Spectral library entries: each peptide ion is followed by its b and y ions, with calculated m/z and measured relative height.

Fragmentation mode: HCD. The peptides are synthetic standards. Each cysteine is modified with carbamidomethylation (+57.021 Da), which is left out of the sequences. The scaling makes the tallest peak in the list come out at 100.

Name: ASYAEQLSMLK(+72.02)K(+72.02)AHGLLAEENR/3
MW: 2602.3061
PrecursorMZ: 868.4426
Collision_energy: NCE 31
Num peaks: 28
175.12 62 y1
289.16 36 y2
322.14 76 b3
393.18 58 b4
418.20 11 y3
547.25 11 y4
618.28 48 y5
650.28 4 b6
731.37 29 y6
755.40 38 y12++
763.36 18 b7
811.95 30 y13++
844.45 64 y7
877.47 10 y14++
880.44 12 b15++
901.47 88 y8
920.98 100 y15++
977.52 68 y16++
981.43 4 b9
1038.53 25 y9
1106.08 59 y18++
1109.57 71 y10
1141.59 71 y19++
1266.64 27 y21++
1309.69 22 y11
1509.80 11 y12
1622.89 8 y13
1753.93 6 y14

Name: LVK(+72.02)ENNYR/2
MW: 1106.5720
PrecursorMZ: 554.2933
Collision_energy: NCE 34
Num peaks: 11
175.12 11 y1
213.16 8 b2
338.18 5 y2
413.28 4 b3
448.22 14 y6++
452.23 5 y3
497.75 4 y7++
566.27 24 y4
695.31 49 y5
895.43 100 y6
994.50 14 y7

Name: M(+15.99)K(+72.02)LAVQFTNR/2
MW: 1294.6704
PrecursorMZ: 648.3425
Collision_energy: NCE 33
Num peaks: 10
175.12 88 y1
348.16 49 b2
390.21 11 y3
461.24 29 b3
532.28 15 b4
537.28 23 y4
665.34 30 y5
764.40 51 y6
835.44 100 y7
948.53 97 y8

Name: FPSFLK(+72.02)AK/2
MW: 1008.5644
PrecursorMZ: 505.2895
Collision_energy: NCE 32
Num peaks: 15
147.11 9 y1
218.15 12 y2
245.13 19 b2
266.18 1 y4++
332.16 9 b3
339.71 1 y5++
383.23 1 y6++
418.27 15 y3
431.76 100 y7++
479.23 1 b4
531.35 21 y4
678.42 25 y5
765.45 70 y6
792.43 1 b6
862.50 24 y7

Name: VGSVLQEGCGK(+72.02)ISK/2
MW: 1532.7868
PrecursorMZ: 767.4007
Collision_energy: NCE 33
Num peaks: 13
147.11 26 y1
157.10 29 b2
234.14 58 y2
244.13 100 b3
343.20 24 b4
347.23 39 y3
456.28 11 b5
547.34 13 y4
584.34 4 b6
604.37 34 y5
713.38 4 b7
821.42 24 y7
1434.73 2 y13

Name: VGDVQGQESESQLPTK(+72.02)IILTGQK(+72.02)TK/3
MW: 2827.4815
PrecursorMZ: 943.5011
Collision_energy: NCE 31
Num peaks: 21
147.11 56 y1
248.16 8 y2
272.12 47 b3
371.19 32 b4
448.28 15 y3
499.25 40 b5
556.27 5 b6
633.36 98 y5
684.33 10 b7
734.40 80 y6
736.44 23 y12++
813.37 100 b8
847.49 46 y7
934.97 30 b17++
960.57 79 y8
1073.66 28 y9
1244.54 16 b12
1273.77 3 y10
1357.62 69 b13
1374.82 9 y11
1471.87 43 y12

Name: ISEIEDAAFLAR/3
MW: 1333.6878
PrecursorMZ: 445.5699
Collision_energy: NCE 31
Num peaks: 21
175.12 37 y1
201.12 14 b2
246.16 57 y2
253.66 16 y4++
289.18 12 y5++
330.17 20 b3
359.24 96 y3
443.25 11 b4
503.27 4 y9++
506.31 100 y4
572.29 5 b5
577.35 55 y5
611.31 4 y11++
648.38 15 y6
687.32 9 b6
758.36 13 b7
763.41 15 y7
829.39 7 b8
892.45 6 y8
976.46 1 b9
1005.54 1 y9

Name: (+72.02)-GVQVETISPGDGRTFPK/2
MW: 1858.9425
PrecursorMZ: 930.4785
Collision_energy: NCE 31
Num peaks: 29
130.05 4 b1
147.11 37 y1
229.12 74 b2
244.17 20 y2
357.18 100 b3
391.23 3 y3
439.23 28 y8++
456.25 73 b4
487.76 2 y9++
585.29 10 b5
638.34 11 y12++
686.34 24 b6
702.86 7 y13++
705.40 25 y6
752.39 28 y14++
816.42 13 y15++
857.43 2 b16++
877.45 11 y8
974.51 30 y9
1061.54 50 y10
1174.62 24 y11
1275.67 14 y12
1368.68 1 b13
1404.71 5 y13
1469.72 3 b14
1503.78 8 y14
1616.79 5 b15
1631.84 3 y15
1713.84 2 b16

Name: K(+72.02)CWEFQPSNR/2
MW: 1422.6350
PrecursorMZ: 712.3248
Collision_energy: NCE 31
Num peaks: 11
175.12 34 y1
289.16 5 y2
361.15 1 b2
376.19 3 y3
473.25 100 y4
601.31 21 y5
676.28 4 b4
748.37 41 y6
877.42 37 y7
1063.50 83 y8
1135.49 1 b8